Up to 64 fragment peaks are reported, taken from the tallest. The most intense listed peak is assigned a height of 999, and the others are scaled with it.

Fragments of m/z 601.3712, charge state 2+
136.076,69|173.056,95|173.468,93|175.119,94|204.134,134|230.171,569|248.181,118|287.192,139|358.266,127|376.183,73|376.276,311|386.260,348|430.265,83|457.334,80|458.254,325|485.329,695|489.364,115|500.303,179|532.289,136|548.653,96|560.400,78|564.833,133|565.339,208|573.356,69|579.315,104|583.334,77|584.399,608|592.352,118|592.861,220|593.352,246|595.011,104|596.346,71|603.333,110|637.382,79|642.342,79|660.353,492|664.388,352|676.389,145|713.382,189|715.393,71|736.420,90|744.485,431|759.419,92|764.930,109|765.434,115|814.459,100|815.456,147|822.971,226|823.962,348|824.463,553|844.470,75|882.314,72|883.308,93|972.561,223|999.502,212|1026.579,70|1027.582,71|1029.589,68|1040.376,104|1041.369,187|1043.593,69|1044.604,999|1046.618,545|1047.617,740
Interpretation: (+229.16)-GGNPSALK(+229.16) [high, 90%]
PTMs: a TMT 6/10/11-plex tag on the N-terminus and a TMT 6/10/11-plex tag on K8
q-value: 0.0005
Matched peaks:
ion	m/z
cleaved tag	230.171
y5	744.485
b3	458.254
y1	376.276
prec-17^2+	592.861
b6	713.382
b1	287.192
y1-18	358.266
y2	489.364
a3	430.265
b5	642.342
y3	560.400

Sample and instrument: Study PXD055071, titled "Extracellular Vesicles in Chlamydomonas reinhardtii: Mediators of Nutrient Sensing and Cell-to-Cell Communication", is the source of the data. Sample: Chlamydomonas reinhardtii. Recorded for this sample: material: extracellular vesicles from culture medium. Digestion: trypsin. Acquired on Orbitrap Fusion with HCD.